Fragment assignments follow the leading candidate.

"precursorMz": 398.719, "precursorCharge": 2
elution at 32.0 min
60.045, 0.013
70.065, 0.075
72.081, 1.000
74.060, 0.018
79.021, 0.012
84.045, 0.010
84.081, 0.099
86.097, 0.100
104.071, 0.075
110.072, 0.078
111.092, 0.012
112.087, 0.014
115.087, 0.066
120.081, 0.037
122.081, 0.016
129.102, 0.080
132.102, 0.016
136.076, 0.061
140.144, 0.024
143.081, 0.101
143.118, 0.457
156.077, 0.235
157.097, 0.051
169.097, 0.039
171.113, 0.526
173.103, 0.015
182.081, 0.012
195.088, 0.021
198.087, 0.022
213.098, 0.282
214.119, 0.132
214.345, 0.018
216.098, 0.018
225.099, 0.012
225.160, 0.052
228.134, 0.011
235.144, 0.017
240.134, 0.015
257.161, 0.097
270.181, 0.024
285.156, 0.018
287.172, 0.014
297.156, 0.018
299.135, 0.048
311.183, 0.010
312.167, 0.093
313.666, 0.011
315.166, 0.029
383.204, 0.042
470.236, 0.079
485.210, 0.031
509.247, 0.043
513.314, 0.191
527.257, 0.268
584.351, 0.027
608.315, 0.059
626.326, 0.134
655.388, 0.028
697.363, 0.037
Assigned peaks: y1 156.077, y2 213.098, y3 312.167, y4 383.204, y5 470.236, y6 527.257, y7 626.326, y7++ 313.666, y8 697.363, b2 171.113, b3 270.181, y2-H2O 195.088, y6-H2O 509.247, y7-H2O 608.315, a2 143.118, int VG-CO 129.102, int VG 157.097, int GSA-H2O 198.087, int GSA 216.098, int AVG 228.134, int AVGS 315.166, Imm-S 60.045, Imm-V 72.081, Imm-H 110.072
Proposed peptide: VAVGSAVGH, probability 98%
Mods: none
Elemental formula: C34H57N11O11
Theoretical neutral mass: 795.4239 Da
Share of listed intensity explained: 70%
Cleavages seen: 8 of 8
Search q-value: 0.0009
Precursor neutral mass: 795.423 Da
Order not shown by the fragments: none

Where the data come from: Species listed for the study: Homo sapiens and Human immunodeficiency virus 1. No protease was used to prepare these peptides. The mass spectrometer used for acquisition was Q Exactive HF.